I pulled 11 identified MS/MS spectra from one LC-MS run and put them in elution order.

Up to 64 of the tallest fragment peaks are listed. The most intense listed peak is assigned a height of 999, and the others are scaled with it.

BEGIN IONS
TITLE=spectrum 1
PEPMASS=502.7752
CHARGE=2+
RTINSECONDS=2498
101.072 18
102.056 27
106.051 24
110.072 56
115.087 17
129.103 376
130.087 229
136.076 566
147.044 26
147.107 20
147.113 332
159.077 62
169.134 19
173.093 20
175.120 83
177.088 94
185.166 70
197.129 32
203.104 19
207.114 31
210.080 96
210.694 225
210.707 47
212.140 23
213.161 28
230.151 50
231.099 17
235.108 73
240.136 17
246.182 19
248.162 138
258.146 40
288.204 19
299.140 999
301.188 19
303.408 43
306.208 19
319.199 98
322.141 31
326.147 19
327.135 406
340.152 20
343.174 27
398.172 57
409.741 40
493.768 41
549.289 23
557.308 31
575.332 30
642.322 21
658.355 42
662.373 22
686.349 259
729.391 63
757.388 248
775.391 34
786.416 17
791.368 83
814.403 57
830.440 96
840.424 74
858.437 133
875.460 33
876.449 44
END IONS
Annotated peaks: y1+ at 147.113, y2+ at 248.162, y3+ at 319.199, y5+ at 549.289, y6+ at 662.373, y7++ at 409.741, b3+ at 343.174, b5+ at 557.308, b6+ at 686.349, b7+ at 757.388, b8+ at 858.437, y1-H2O+ at 129.103, y1-NH3+ at 130.087, y2-H2O+ at 230.151, y3-H2O+ at 301.188, b3-NH3+ at 326.147, b8-H2O+ at 840.424, a2+ at 159.077, a6+ at 658.355, a7+ at 729.391, a8+ at 830.440, parent-H2O++ at 493.768, immonium E at 102.056
Top candidate: ADRLTEATK [99%]
Explained intensity: 41%; Residues the ladder does not order: A1-D2

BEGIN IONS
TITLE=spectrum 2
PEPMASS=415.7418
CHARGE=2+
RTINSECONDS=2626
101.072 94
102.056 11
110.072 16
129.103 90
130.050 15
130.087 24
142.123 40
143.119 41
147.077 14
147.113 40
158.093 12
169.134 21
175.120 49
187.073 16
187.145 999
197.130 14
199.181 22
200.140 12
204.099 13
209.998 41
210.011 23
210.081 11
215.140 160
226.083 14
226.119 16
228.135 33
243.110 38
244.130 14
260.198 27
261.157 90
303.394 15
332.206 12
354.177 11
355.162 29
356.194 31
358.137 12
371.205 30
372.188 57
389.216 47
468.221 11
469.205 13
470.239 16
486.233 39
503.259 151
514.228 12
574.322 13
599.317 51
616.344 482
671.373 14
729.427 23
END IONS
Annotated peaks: y1+ at 147.113, y2+ at 261.157, y3+ at 389.216, y4+ at 503.259, y5+ at 616.344, y6+ at 729.427, b2+ at 215.140, y1-H2O+ at 129.103, y1-NH3+ at 130.087, y2-NH3+ at 244.130, y3-H2O+ at 371.205, y3-NH3+ at 372.188, y4-NH3+ at 486.233, y5-NH3+ at 599.317, b2-H2O+ at 197.130, a2+ at 187.145, internal IN-CO at 200.140, internal IN at 228.135, internal NQ at 243.110, internal INQ at 356.194, internal INQN at 470.239, immonium Q at 101.072
Top candidate: TIINQNK [99%]
Explained intensity: 82%; Residues the ladder does not order: none

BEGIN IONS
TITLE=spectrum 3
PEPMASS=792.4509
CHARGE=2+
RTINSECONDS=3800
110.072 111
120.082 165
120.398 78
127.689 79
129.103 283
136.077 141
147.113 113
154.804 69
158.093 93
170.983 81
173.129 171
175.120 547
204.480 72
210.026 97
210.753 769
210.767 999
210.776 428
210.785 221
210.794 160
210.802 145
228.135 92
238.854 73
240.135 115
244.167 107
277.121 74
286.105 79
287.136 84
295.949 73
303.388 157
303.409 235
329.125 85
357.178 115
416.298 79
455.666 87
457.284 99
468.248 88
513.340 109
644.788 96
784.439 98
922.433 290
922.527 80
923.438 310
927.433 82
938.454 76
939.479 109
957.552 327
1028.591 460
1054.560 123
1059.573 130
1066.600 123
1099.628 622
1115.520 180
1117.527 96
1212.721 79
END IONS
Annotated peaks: y1+ at 175.120, y3+ at 416.298, y8+ at 957.552, y9+ at 1028.591, y10+ at 1099.628, y11+ at 1212.721, y1-NH3+ at 158.093, b2-H2O+ at 240.135, b4-NH3+ at 468.248, internal ENI at 357.178
Top candidate: KENIAAGQNELLKR [90%]
Explained intensity: 26%; Residues the ladder does not order: K1-N3, G7-L11, L12-K13

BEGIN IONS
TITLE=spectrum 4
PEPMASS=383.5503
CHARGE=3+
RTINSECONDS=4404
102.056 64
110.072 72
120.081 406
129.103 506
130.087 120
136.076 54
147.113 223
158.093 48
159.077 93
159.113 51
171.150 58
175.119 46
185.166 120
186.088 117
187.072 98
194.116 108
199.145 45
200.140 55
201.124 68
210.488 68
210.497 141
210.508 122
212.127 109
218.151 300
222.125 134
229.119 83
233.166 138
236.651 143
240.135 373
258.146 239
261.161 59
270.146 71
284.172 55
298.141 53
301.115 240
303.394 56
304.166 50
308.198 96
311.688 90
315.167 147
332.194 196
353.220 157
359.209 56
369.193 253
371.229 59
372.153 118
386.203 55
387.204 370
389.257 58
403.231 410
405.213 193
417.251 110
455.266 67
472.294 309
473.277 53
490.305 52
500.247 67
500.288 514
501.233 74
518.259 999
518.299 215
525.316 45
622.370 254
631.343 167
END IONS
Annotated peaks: y1+ at 147.113, y2+ at 218.151, y3+ at 332.194, y4+ at 403.231, y5+ at 518.259, y6+ at 631.343, b2+ at 258.146, b3+ at 405.213, b4+ at 518.299, y1-H2O+ at 129.103, y1-NH3+ at 130.087, y2-H2O+ at 200.140, y2-NH3+ at 201.124, y3-NH3+ at 315.167, y4-NH3+ at 386.203, y5-H2O+ at 500.247, y5-NH3+ at 501.233, b2-H2O+ at 240.135, b3-H2O+ at 387.204, b4-H2O+ at 500.288, a1+ at 102.056, a4+ at 490.305, internal AN-CO at 158.093, internal DA-CO at 159.077, internal AN at 186.088, internal DA at 187.072, internal LD at 229.119, internal FI-CO at 233.166, internal FI at 261.161, internal DAN at 301.115, internal DANA at 372.153, internal KFI at 389.257, immonium F at 120.081
Top candidate: EKFILDANAK [99%]
Explained intensity: 69%; Residues the ladder does not order: E1-K2

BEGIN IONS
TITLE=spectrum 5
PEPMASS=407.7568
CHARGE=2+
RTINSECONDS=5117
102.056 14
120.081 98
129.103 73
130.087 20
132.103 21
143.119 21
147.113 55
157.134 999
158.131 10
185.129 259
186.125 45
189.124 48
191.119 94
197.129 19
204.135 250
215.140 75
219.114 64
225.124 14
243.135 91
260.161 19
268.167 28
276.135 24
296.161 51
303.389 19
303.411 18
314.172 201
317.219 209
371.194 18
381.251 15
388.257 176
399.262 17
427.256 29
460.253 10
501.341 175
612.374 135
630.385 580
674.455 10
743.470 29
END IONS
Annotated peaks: y1+ at 147.113, y2+ at 204.135, y3+ at 317.219, y4+ at 388.257, y5+ at 501.341, y6+ at 630.385, y7+ at 743.470, b2+ at 185.129, b3+ at 314.172, b4+ at 427.256, y1-H2O+ at 129.103, y1-NH3+ at 130.087, y2-H2O+ at 186.125, y6-H2O+ at 612.374, b3-H2O+ at 296.161, a2+ at 157.134, a4+ at 399.262, internal IE-CO at 215.140, internal IE-H2O at 225.124, internal IE at 243.135, immonium E at 102.056
Top candidate: AIELALGK [99%]
Explained intensity: 87%; Residues the ladder does not order: none

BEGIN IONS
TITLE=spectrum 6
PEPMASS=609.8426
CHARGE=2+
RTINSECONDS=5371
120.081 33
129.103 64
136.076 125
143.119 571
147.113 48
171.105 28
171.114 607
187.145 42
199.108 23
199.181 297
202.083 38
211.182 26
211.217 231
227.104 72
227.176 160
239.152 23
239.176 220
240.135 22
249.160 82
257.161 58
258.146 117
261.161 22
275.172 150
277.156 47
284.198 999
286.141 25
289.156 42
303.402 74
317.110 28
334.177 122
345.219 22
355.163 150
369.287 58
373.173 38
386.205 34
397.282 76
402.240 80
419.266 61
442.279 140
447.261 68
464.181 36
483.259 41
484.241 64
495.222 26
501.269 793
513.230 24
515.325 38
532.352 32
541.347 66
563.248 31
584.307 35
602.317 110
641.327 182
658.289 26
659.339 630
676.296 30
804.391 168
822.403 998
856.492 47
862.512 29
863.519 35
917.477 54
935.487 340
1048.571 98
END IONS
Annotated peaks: y1+ at 147.113, y2+ at 275.172, y4+ at 501.269, y5+ at 602.317, y6+ at 659.339, y7+ at 822.403, y8+ at 935.487, y9+ at 1048.571, b2+ at 171.114, b3+ at 284.198, b4+ at 397.282, y1-H2O+ at 129.103, y2-H2O+ at 257.161, y2-NH3+ at 258.146, y3-H2O+ at 386.205, y4-H2O+ at 483.259, y4-NH3+ at 484.241, y5-H2O+ at 584.307, y6-H2O+ at 641.327, y7-H2O+ at 804.391, y8-H2O+ at 917.477, a2+ at 143.119, a4+ at 369.287, internal TP at 199.108, internal IL-CO at 199.181, internal PE at 227.104, internal IL at 227.176, internal LY-CO at 249.160, internal LY at 277.156, internal LYG at 334.177, internal PEQ at 355.163, internal LLYG at 447.261, immonium Y at 136.076
Top candidate: GILLYGTPEQK [99%]
Explained intensity: 82%; Residues the ladder does not order: G1-I2, P8-E9

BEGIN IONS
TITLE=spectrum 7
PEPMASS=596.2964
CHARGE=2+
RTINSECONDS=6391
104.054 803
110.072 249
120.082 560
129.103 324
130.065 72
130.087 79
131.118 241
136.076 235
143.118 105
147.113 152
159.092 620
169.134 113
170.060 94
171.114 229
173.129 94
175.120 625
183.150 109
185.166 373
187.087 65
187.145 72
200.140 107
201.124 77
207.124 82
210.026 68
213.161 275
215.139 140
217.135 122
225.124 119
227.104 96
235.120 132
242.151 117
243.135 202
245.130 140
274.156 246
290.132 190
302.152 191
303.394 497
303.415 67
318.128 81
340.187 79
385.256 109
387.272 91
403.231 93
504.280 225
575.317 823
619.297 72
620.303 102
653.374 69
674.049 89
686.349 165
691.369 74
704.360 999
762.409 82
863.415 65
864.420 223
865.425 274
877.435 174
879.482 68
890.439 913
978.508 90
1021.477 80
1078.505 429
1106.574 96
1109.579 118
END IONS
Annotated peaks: y1+ at 175.120, y3+ at 403.231, y4+ at 504.280, y5+ at 575.317, y6+ at 704.360, y7+ at 890.439, y8+ at 1021.477, y9+ at 1078.505, b2+ at 171.114, b3+ at 302.152, y6-H2O+ at 686.349, a2+ at 143.118, a3+ at 274.156, internal TL-CO at 187.145, internal TL at 215.139, internal MW-CO at 290.132, internal MW at 318.128, immonium M at 104.054, immonium W at 159.092
Top candidate: LGMWEATLDR [99%]
Explained intensity: 51%; Residues the ladder does not order: L8-D9

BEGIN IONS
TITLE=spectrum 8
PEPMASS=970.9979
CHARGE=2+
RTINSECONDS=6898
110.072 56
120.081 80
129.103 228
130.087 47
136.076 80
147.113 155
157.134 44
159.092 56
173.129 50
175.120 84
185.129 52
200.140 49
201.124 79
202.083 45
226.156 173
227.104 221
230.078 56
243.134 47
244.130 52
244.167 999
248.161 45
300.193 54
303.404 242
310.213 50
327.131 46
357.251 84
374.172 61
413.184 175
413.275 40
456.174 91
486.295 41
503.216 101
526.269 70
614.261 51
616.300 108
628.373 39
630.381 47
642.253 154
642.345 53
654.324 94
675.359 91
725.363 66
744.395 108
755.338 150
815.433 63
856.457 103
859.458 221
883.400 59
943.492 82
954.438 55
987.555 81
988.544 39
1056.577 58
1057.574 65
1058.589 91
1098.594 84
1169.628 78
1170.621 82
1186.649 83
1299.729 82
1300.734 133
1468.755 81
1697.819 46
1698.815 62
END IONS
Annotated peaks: y1+ at 147.113, y2+ at 244.167, y3+ at 357.251, y4+ at 486.295, y7+ at 859.458, y8+ at 987.555, y9+ at 1058.589, y10+ at 1186.649, y11+ at 1299.729, y14++ at 856.457, b2+ at 230.078, b3+ at 327.131, b4+ at 456.174, b5+ at 642.253, b6+ at 755.338, b7+ at 883.400, b8+ at 954.438, b14+ at 1697.819, y1-H2O+ at 129.103, y1-NH3+ at 130.087, y2-H2O+ at 226.156, y6-H2O+ at 744.395, y10-NH3+ at 1169.628, a2+ at 202.083, a5+ at 614.261, internal AK at 200.140, internal PE at 227.104, internal EI at 243.134, internal PFE at 374.172, internal PEW at 413.184, internal PFEE at 503.216, internal PEWL at 526.269, internal PFEEI at 616.300, internal PEWLQ at 654.324, internal PEWLQA at 725.363, immonium F at 120.081, immonium W at 159.092, b14+ isotope at 1698.815
Top candidate: NDPEWLQAKPFEEIPK [99%]
Explained intensity: 71%; Residues the ladder does not order: N1-D2, P10-E12

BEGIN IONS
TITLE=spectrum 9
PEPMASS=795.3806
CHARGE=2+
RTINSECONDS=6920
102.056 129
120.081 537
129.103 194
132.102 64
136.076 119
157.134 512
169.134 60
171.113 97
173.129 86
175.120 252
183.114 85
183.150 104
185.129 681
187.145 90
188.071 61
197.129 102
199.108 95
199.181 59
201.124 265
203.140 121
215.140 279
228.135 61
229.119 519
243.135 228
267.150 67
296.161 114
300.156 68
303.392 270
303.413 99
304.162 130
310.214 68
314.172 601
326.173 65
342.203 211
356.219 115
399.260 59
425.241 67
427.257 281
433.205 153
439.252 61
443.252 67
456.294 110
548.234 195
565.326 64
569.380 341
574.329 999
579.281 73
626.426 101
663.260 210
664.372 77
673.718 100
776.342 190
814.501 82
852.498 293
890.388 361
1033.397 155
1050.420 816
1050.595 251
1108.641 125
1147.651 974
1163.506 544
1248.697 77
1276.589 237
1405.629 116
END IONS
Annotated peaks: y1+ at 175.120, y2+ at 304.162, y3+ at 433.205, y4+ at 548.234, y5+ at 663.260, y6+ at 776.342, y7+ at 890.388, y8+ at 1050.420, y9+ at 1163.506, y10+ at 1276.589, y11+ at 1405.629, b2+ at 185.129, b3+ at 314.172, b4+ at 427.257, y8-NH3+ at 1033.397, b3-H2O+ at 296.161, a2+ at 157.134, a4+ at 399.260, internal LD-CO at 201.124, internal LE-CO at 215.140, internal NL at 228.135, internal LD at 229.119, internal LE at 243.135, internal LEL at 356.219, immonium E at 102.056
Top candidate: ALELLC[Carbamidomethyl]NLDDEER [99%]
Explained intensity: 52%; Residues the ladder does not order: A1-L2

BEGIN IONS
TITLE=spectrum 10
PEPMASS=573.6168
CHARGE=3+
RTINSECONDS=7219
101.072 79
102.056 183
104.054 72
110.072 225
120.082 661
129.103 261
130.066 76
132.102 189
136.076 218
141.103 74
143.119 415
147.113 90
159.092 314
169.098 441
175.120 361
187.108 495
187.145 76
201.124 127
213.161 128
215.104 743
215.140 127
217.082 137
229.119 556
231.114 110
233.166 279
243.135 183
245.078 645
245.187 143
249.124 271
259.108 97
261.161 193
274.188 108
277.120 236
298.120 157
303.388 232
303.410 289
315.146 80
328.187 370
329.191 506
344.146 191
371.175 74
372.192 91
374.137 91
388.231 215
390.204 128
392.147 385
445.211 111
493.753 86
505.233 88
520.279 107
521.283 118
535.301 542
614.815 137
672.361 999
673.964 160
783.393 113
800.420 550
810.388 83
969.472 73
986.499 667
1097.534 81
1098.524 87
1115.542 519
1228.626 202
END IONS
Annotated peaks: y1+ at 175.120, y2+ at 274.188, y3+ at 388.231, y4+ at 535.301, y5+ at 672.361, y6+ at 800.420, y7+ at 986.499, y7++ at 493.753, y8+ at 1115.542, y9+ at 1228.626, y9++ at 614.815, y12++ at 810.388, b2+ at 215.104, b3+ at 344.146, y6-NH3+ at 783.393, y7-NH3+ at 969.472, y8-H2O+ at 1097.534, y8-NH3+ at 1098.524, a2+ at 187.108, internal LE-CO at 215.140, internal DE-CO at 217.082, internal FL-CO at 233.166, internal LE at 243.135, internal DE at 245.078, internal EF-CO at 249.124, internal EF-H2O at 259.108, internal FL at 261.161, internal EF at 277.120, internal WQ at 315.146, internal EFL-H2O at 372.192, internal DEF-H2O at 374.137, internal EFL at 390.204, internal DEF at 392.147, internal DEFL at 505.233, immonium Q at 101.072, immonium E at 102.056, immonium H at 110.072, immonium F at 120.082, immonium W at 159.092
Top candidate: VDEFLEWQHFNVR [99%]
Explained intensity: 68%; Residues the ladder does not order: none

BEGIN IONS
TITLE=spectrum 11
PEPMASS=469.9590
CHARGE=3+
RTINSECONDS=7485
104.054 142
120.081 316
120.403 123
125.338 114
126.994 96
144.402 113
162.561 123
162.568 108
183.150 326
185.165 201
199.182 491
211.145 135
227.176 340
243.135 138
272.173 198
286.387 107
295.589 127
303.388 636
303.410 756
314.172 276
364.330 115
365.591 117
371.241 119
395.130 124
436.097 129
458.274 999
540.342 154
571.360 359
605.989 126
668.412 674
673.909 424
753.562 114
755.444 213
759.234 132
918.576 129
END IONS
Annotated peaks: y2+ at 272.173, y3+ at 371.241, y4+ at 458.274, y5+ at 571.360, y6+ at 668.412, y7+ at 755.444, b2+ at 227.176, b5+ at 540.342, a2+ at 199.182, internal PI-CO at 183.150, internal PI at 211.145, internal VVD at 314.172
Top candidate: LIVVDISPISVPR [99%]
Explained intensity: 49%; Residues the ladder does not order: V3-D5, P12-R13

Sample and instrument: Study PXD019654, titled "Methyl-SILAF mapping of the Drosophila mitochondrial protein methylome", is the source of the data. The sample under study is from Drosophila melanogaster. The proteins had been digested by trypsin. Fragment ions were generated by HCD.